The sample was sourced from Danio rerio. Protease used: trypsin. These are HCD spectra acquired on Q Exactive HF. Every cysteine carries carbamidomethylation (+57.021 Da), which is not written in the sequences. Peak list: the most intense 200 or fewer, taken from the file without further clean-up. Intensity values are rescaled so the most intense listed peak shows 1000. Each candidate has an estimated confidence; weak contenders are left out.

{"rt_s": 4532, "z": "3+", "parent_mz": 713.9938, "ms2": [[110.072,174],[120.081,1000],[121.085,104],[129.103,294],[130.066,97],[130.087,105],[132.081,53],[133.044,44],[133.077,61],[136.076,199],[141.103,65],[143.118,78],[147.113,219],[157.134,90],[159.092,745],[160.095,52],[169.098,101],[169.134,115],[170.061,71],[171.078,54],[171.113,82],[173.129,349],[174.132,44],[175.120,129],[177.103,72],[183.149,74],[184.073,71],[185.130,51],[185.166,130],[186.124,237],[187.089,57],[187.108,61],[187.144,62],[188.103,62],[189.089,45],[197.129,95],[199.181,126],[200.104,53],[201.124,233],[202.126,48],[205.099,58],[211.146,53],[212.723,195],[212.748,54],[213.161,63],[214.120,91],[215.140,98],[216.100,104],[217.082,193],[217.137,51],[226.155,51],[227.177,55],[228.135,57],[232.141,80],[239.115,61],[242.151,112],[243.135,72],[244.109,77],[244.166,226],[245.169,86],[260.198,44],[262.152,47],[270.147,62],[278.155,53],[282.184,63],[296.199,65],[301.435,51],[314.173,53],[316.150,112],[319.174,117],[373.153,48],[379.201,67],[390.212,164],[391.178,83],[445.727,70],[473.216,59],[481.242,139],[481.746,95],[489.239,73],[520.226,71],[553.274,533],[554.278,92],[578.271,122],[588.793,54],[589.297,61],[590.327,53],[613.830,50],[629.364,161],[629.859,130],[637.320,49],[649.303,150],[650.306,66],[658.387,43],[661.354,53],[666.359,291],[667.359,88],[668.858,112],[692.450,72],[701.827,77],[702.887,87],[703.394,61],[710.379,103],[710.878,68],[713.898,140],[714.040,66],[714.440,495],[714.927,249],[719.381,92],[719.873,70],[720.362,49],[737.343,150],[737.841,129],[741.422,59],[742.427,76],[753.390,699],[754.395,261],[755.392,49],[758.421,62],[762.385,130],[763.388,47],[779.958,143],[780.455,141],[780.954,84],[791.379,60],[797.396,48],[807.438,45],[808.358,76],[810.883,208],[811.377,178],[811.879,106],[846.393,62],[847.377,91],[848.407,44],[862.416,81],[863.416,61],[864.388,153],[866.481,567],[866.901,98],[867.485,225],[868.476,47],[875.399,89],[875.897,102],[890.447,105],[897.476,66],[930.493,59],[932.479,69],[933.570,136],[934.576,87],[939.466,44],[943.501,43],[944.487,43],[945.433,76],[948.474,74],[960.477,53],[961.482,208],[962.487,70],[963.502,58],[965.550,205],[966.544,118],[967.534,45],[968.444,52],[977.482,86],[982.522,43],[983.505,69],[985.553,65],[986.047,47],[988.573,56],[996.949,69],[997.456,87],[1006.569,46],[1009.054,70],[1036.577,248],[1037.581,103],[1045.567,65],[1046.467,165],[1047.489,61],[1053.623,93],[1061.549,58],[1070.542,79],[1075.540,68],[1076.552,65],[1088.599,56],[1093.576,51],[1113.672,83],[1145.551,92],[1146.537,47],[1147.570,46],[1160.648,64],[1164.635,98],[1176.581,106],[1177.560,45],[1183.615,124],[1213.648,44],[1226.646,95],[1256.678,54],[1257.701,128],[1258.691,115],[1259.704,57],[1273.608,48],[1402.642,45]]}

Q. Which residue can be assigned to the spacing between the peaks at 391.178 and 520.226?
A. It works out to 129.048, which fits glutamate (E) (residue mass 129.043).

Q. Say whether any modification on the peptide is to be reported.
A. No, there is none to report.

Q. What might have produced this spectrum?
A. {"FGWEFAEQVTHNWETMK": 0.99}

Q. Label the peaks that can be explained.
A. Imm-H = 110.072 | Imm-F = 120.081 | Imm-F iso1 = 121.085 | y1-H2O = 129.103 | y1-NH3 = 130.087 | y1 = 147.113 | Imm-W = 159.092 | Imm-W iso1 = 160.095 | a2 = 177.103 | b2-H2O = 187.089 | b2 = 205.099 | y2 = 278.155 | internal GWE = 373.153 | y3 = 379.201 | b3 = 391.178 | y7++ = 473.216 | b4 = 520.226 | y11++ = 701.827 | y12++ = 737.343 | y12++ iso1 = 737.841 | y6 = 808.358 | y13++ = 810.883 | y14-NH3++ = 866.901 | y14++ = 875.399 | y14++ iso1 = 875.897 | y7 = 945.433 | y15++ = 968.444 | y16++ = 996.949 | y16++ iso1 = 997.456 | y8 = 1046.467 | y9 = 1145.551 | y10 = 1273.608 | y11 = 1402.642

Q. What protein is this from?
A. thioredoxin-disulfide reductase (NADPH) (txnrd3, A0A8M1PCD1), residues 189 to 205.

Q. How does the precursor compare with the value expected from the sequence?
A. The calculated value is m/z 713.9913, and the resulting error is +3.5 ppm.

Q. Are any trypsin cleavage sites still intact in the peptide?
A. Zero missed sites.